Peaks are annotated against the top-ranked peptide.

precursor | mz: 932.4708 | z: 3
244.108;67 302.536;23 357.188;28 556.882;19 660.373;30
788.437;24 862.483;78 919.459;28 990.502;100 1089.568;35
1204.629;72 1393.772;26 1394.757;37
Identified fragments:
  660.373 y(6)
  788.437 y(7) +Q
  919.459 y(8) +M
  990.502 y(9) +A
  1089.568 y(10) +V
  862.483 b(9)
  1204.629 b(13)
  244.108 int. WG
Call: LGLHAADAIVDGAWGQMVAMQGTDIVR
Probability correct: 0.90
Other possibilities: n/a
Chemical formula: C121H195N35O37S2; Monoisotopic mass: 2794.3895 Da; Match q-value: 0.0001; Precursor neutral mass: 2794.391 Da; Order taken from the database: L1-I9, V10-A13, W14-M17, G22-R27

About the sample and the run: In terms of species, the sample is from Microbacterium sp. Experimental condition: strain: HG3. The digestion used trypsin. The instrument used was Q Exactive HF.